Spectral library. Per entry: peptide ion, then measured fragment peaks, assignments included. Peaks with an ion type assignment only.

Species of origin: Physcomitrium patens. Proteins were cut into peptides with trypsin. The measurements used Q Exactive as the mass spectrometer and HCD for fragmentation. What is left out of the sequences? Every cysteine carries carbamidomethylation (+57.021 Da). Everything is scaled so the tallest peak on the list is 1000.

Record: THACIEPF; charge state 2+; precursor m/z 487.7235
    102.055   133 immonium E
    110.071   110 immonium H
    120.081   392 immonium F
    239.113   133 b2
    263.139   1000 y2
    310.149   212 b3
    470.181   251 b4
    583.263   95 b5
    712.304   176 b6
Certainty: fairly high

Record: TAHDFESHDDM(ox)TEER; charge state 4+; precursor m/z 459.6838
    102.055   277 immonium E
    110.072   1000 immonium H
    145.097   367 a2
    173.092   222 b2
    175.119   406 y1
    304.161   562 y2
    310.152   188 b3
    415.194   278 y3-H2O
    433.204   442 y3
    559.712   168 y9-NH3++
    578.220   632 b10++
Certainty: high

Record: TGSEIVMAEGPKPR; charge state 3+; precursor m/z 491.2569
    102.055   290 immonium E
    104.053   660 immonium M
    131.082   461 a2
    159.076   643 b2
    175.120   253 y1
    246.107   217 b3
    272.172   212 y2
    277.673   298 y5++
    377.712   368 y7++
    443.234   1000 y8++
    497.319   221 y4
    549.314   258 y10++
    554.339   537 y5
    683.382   285 y6
    754.414   349 y7
    885.454   384 y8
Certainty: high